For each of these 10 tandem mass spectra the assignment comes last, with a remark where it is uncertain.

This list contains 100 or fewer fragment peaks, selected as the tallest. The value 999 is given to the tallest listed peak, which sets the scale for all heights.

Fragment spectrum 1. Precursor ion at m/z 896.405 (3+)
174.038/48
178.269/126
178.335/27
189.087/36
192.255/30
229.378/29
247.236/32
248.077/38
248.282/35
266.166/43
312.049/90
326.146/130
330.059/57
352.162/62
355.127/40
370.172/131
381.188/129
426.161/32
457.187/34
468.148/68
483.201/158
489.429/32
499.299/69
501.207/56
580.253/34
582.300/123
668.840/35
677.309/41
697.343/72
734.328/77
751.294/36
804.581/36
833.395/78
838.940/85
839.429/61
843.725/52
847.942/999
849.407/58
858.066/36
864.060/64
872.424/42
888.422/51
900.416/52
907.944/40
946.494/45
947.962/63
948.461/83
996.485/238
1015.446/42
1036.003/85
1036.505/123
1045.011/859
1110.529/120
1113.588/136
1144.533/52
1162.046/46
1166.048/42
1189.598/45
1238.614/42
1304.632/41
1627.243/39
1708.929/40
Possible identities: none found

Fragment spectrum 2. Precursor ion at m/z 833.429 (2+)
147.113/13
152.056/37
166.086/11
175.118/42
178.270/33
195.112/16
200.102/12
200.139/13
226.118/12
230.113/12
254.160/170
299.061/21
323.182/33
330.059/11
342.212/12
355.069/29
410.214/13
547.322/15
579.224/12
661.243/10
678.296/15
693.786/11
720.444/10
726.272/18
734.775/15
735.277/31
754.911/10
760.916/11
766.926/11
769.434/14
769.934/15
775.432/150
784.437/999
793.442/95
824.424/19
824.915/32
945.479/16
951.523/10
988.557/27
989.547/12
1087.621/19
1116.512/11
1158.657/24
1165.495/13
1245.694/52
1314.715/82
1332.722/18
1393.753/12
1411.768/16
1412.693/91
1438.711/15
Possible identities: {"RPS[Phospho]SAVSLNMALLAR": "95%"}
Mods: phosphorylation on S3
Formula: C67H121N22O23PS
What each peak is:
175.118: y(1)
254.160: b(2)
323.182: b(3)-H3PO4
342.212: y(3)-NH3
410.214: b(4)-H3PO4
579.224: b(5)
678.296: b(6)
784.437: precursor-H3PO4++
824.424: precursor-H2O++
824.915: precursor-NH3++
988.557: y(9)
989.547: y(9) M+1
1087.621: y(10)
1158.657: y(11)
1245.694: y(12)
1314.715: y(13)-H3PO4
1393.753: b(14)-H3PO4
1411.768: y(14)-H3PO4
1412.693: y(13)

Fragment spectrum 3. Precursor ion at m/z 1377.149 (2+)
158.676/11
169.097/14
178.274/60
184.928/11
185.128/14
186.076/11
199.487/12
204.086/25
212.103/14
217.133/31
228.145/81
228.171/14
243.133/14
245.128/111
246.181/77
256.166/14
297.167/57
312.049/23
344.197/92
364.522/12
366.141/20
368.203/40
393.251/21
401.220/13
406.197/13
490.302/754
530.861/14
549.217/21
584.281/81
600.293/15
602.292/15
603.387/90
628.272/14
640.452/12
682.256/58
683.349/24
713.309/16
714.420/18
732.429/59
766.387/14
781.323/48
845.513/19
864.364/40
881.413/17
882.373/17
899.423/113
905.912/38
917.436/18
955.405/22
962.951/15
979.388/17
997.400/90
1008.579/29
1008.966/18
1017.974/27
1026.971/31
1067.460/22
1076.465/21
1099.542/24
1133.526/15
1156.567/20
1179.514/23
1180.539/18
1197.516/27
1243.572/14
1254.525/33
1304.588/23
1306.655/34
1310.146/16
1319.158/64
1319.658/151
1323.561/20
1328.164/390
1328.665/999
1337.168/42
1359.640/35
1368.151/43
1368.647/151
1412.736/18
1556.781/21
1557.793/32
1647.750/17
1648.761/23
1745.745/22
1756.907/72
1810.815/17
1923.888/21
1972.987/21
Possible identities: {"RAS[Phospho]ATDVTDSLGSTSSEYIEIPFVK": "95%"}
Mods: phosphorylation on S3
Formula: C116H186N29O46P
What each peak is:
217.133: PF-CO internal
228.145: b(2)
228.171: y(2)-H2O
243.133: IE internal
245.128: PF internal
246.181: y(2)
297.167: b(3)-H3PO4
344.197: PFV internal
368.203: b(4)-H3PO4
393.251: y(3)
406.197: EYI internal
490.302: y(4)
549.217: b(5)-H2O
584.281: b(6)-H3PO4
603.387: y(5)
682.256: b(6)
683.349: b(7)-H3PO4
714.420: y(6)-H2O
732.429: y(6)
781.323: b(7)
845.513: y(7)
864.364: b(8)-H2O
882.373: b(8)
899.423: b(9)-H3PO4
905.912: b(18)-H3PO4++
979.388: b(9)-H2O
997.400: b(9)
1008.579: y(8)
1026.971: b(20)-H3PO4++
1067.460: b(20)-NH3++
1099.542: b(11)-H3PO4
1156.567: b(12)-H3PO4
1179.514: b(11)-H2O
1197.516: b(11)
1254.525: b(12)
1323.561: b(13)-H2O
1328.164: precursor-H3PO4++
1328.665: precursor-H3PO4++ M+1
1368.151: precursor-H2O++
1368.647: precursor-NH3++
1412.736: y(12)
1556.781: y(14)
1557.793: y(14) M+1
1647.750: b(17)-H3PO4
1648.761: b(17)-H3PO4 M+1
1756.907: y(16)
1810.815: b(18)-H3PO4
1923.888: b(19)-H3PO4
1972.987: y(18)

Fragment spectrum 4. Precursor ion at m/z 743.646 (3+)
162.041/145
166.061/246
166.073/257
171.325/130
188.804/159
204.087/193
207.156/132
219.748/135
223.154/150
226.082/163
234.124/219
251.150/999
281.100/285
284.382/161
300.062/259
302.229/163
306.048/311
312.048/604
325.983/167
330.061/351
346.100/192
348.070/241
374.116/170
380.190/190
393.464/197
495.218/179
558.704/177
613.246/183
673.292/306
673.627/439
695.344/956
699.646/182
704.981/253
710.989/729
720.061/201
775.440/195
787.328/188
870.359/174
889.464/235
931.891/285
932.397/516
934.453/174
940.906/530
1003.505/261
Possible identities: unassigned

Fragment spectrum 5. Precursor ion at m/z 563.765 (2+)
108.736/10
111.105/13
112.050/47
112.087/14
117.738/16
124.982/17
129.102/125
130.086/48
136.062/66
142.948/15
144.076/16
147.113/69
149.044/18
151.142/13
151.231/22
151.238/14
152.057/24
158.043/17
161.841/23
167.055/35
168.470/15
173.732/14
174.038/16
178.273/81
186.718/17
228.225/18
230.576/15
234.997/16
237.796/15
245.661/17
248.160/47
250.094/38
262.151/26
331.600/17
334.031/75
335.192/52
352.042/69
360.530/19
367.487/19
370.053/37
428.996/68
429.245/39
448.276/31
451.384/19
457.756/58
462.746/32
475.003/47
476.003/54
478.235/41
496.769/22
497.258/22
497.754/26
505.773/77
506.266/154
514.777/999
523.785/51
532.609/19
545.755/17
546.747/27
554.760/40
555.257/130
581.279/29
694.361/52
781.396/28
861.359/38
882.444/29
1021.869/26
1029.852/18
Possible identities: {"NGPSRS[Phospho]ISTK": "55%", "NGPS[Phospho]RSISTK": "40%"}
Localization is not certain.
What each peak is, taking the likeliest candidate:
112.087: immonium R-NH3
129.102: y(1)-H2O
130.086: y(1)-NH3
144.076: a(2)
147.113: y(1)
248.160: y(2)
335.192: y(3)
429.245: y(8)-H3PO4++
448.276: y(4)
457.756: y(9)-H3PO4++
478.235: y(8)++
514.777: precursor-H3PO4++
554.760: precursor-H2O++
555.257: precursor-NH3++
581.279: b(6)-H3PO4
694.361: b(7)-H3PO4
781.396: b(8)-H3PO4
861.359: b(8)-H2O
882.444: b(9)-H3PO4

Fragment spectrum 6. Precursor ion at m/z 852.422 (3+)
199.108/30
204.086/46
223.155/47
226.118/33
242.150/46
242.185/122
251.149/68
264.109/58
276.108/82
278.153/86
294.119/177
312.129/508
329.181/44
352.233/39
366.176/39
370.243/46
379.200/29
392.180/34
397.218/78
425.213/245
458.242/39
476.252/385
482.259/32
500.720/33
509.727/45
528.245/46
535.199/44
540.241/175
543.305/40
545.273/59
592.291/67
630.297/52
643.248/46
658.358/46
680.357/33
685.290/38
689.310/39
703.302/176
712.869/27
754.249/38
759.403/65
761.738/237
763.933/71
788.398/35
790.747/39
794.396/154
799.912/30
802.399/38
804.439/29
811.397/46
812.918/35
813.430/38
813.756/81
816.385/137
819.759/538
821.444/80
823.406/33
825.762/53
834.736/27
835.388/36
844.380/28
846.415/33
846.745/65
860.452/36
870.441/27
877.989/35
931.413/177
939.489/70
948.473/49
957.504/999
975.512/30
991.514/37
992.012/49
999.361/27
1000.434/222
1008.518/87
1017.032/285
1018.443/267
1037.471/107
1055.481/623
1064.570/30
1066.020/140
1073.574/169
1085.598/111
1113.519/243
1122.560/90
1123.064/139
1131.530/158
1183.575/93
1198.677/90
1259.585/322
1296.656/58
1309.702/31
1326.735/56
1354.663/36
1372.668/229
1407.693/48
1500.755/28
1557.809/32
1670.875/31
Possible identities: {"SSHIDYLDSIQLKPTTLS[Phospho]PTMK": "99%"}
Mods: phosphorylation on S18
Formula: C109H180N27O39PS
What each peak is:
199.108: PT internal
223.155: HI-CO internal
242.150: IQ internal
242.185: LK internal
251.149: HI internal
278.153: y(2)
294.119: b(3)-H2O
312.129: b(3)
329.181: SIQ internal
366.176: HID internal
370.243: QLK internal
379.200: y(3)
392.180: IDY internal
397.218: a(4)
425.213: b(4)
458.242: y(4)-H2O
476.252: y(4)
500.720: b(9)-H2O++
509.727: b(9)++
528.245: y(9)++
540.241: b(5)
543.305: y(10)-H3PO4++
545.273: y(5)-H3PO4
592.291: y(10)++
630.297: b(11)++
643.248: y(5)
658.358: y(6)-H3PO4
685.290: b(6)-H2O
703.302: b(6)
712.869: y(12)++
759.403: y(7)-H3PO4
763.933: y(14)-H3PO4++
788.398: a(7)
794.396: y(20)+++
812.918: y(14)++
813.430: y(14)++ M+1
816.385: b(7)
819.759: precursor-H3PO4+++
821.444: y(15)-H3PO4++
823.406: y(21)+++
846.415: precursor-H2O+++
846.745: precursor-NH3+++
860.452: y(8)-H3PO4
870.441: y(15)++
877.989: y(16)-H3PO4++
931.413: b(8)
957.504: y(9)-H3PO4
991.514: b(18)-H3PO4++
992.012: b(18)-H3PO4++ M+1
1000.434: b(9)-H2O
1017.032: y(18)-H3PO4++
1018.443: b(9)
1037.471: y(9)-H2O
1055.481: y(9)
1066.020: y(18)++
1073.574: y(19)-H3PO4++
1085.598: y(10)-H3PO4
1113.519: b(10)-H2O
1122.560: y(19)++
1123.064: y(19)++ M+1
1131.530: b(10)
1183.575: y(10)
1198.677: y(11)-H3PO4
1259.585: b(11)
1296.656: y(11)
1326.735: y(12)-H3PO4
1354.663: b(12)-H2O
1372.668: b(12)
1407.693: y(12)-NH3
1500.755: b(13)

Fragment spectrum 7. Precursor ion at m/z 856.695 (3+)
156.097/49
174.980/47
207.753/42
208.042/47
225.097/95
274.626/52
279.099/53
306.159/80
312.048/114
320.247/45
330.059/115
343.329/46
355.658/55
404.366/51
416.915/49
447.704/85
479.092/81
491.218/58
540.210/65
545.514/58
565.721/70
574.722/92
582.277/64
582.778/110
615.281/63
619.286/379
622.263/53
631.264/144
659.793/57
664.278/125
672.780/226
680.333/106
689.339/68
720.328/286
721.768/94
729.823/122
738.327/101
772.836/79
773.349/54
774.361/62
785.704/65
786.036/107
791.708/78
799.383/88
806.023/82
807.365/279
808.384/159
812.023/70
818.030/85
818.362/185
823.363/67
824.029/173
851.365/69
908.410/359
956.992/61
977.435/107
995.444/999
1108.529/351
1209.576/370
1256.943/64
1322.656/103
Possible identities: {"HSKDKDS[Phospho]NSS[Phospho]ITISTSTPSEMR": "55%", "HS[Phospho]KDKDSNSS[Phospho]ITISTSTPSEMR": "15%", "HSKDKDSNS[Phospho]S[Phospho]ITISTSTPSEMR": "10%", "HSKDKDS[Phospho]NS[Phospho]SITISTSTPSEMR": "10%"}
Localization is not certain.
What each peak is, taking the likeliest candidate:
225.097: b(2)
306.159: y(2)
447.704: b(8)-H3PO4++
491.218: b(9)-H3PO4++
540.210: b(9)++
574.722: b(10)-H3PO4++
619.286: y(5)
631.264: b(11)-H3PO4++
720.328: y(6)
721.768: b(12)-H2O++
738.327: b(13)-H3PO4++
807.365: y(7)
824.029: precursor-H3PO4+++
908.410: y(8)
977.435: y(9)-H2O
995.444: y(9)
1108.529: y(10)
1209.576: y(11)
1322.656: y(12)

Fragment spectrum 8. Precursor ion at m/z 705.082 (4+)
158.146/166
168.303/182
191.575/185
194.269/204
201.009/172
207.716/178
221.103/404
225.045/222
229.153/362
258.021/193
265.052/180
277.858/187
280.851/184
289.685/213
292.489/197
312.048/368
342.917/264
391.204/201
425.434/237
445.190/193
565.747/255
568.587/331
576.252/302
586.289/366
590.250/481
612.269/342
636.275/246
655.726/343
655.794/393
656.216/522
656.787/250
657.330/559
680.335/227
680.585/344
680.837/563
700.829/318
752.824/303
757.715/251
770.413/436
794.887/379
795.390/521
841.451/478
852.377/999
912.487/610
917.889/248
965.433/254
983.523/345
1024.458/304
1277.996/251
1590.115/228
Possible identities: no peptide assigned

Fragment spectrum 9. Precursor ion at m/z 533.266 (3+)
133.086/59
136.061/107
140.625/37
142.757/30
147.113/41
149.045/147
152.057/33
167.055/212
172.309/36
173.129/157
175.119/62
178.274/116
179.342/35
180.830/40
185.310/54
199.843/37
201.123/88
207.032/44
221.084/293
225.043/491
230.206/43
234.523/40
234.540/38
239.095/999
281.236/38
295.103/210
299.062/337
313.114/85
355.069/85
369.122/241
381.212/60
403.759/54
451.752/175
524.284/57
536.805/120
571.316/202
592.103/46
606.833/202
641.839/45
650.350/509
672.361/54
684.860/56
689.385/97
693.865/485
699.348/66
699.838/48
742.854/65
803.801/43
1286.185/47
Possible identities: {"LSSAS[Phospho]GLNVPGGFRR": "99%"}
Mods: phosphorylation on S5
Formula: C65H109N22O23P
What each peak is:
173.129: a(2)
175.119: y(1)
201.123: b(2)
451.752: y(8)++
536.805: y(10)++
571.316: y(11)-H3PO4++
606.833: y(12)-H3PO4++
650.350: y(13)-H3PO4++
672.361: y(6)-NH3
689.385: y(6)
693.865: y(14)-H3PO4++
742.854: y(14)++

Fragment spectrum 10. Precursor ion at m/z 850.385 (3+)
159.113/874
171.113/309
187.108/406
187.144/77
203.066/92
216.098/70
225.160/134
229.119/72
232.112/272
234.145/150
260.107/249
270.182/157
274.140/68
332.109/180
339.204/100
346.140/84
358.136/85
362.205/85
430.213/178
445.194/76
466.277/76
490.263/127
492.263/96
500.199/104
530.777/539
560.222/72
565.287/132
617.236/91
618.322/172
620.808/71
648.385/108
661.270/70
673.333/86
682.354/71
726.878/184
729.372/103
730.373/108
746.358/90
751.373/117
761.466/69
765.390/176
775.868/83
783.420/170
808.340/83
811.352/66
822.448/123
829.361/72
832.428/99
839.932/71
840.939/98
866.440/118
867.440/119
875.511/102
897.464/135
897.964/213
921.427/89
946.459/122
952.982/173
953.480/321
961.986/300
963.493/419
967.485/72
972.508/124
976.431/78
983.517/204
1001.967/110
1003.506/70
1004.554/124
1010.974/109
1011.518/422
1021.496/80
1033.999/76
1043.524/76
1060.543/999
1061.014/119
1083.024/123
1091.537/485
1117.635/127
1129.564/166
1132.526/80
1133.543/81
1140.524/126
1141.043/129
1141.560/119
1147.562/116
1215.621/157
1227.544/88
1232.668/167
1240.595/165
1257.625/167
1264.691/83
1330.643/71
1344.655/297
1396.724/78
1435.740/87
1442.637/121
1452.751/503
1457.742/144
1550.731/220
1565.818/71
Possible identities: {"SVSDELDTFLSQS[Phospho]PPTFQQQSK": "95%"}
Mods: phosphorylation on S13
Formula: C107H166N27O43P
What each peak is:
159.113: a(2)
187.108: b(2)
234.145: y(2)
274.140: b(3)
332.109: SDE internal
362.205: y(3)
445.194: SDEL internal
490.263: y(4)
500.199: b(5)-H2O
530.777: y(9)++
565.287: y(10)-H3PO4++
618.322: y(5)
729.372: y(13)-H3PO4++
765.390: y(6)
829.361: b(8)-H2O
866.440: y(7)
867.440: y(7) M+1
946.459: y(8)-NH3
963.493: y(8)
967.485: y(17)-H3PO4++
976.431: b(9)-H2O
1043.524: y(9)-NH3
1060.543: y(9)
1129.564: y(10)-H3PO4
1227.544: y(10)
1257.625: y(11)-H3PO4
1344.655: y(12)-H3PO4
1442.637: y(12)
1457.742: y(13)-H3PO4

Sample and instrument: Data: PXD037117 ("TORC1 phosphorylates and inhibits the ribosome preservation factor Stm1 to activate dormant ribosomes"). Species in the dataset: Saccharomyces cerevisiae and Homo sapiens. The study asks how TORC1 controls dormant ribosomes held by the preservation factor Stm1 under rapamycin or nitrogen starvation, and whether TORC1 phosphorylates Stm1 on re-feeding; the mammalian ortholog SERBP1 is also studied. The experiment used Orbitrap Fusion Lumos as its mass spectrometer.